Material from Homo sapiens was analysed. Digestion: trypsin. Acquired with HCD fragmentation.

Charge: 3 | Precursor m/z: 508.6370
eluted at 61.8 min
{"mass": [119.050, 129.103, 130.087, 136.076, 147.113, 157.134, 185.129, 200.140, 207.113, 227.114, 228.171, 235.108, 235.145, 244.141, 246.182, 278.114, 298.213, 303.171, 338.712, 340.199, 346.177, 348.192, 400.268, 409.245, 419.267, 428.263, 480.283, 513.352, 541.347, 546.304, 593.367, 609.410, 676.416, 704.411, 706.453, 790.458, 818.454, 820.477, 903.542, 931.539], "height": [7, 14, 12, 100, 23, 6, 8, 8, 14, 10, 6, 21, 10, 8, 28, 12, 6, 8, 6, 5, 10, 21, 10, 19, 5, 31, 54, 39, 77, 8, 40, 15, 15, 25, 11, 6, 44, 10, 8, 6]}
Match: SRLALYNLLAYVK - confident, 99%
Molecular formula: C72H118N18O18; Error: +1.3 ppm; Precursor neutral mass: 1522.889 Da
Assignments: 129.10 [y1-H2O] | 130.09 [y1-NH3] | 136.08 [Imm-Y] | 147.11 [y1] | 157.13 [int(LA-CO)] | 185.13 [int(LA)] | 207.11 [int(AY-CO)] | 227.11 [b2-NH3] | 228.17 [y2-H2O] | 235.11 [int(AY)] | 244.14 [b2] | 246.18 [y2] | 278.11 [int(YN)] | 298.21 [int(LAL)] | 340.20 [b3-NH3] | 348.19 [int(ALY)] | 400.27 [a4] | 409.25 [y3] | 428.26 [b4] | 480.28 [y4] | 513.35 [a5] | 541.35 [b5] | 593.37 [y5] | 676.42 [a6] | 704.41 [b6] | 706.45 [y6] | 790.46 [a7] | 818.45 [b7] | 903.54 [a8] | 931.54 [b8]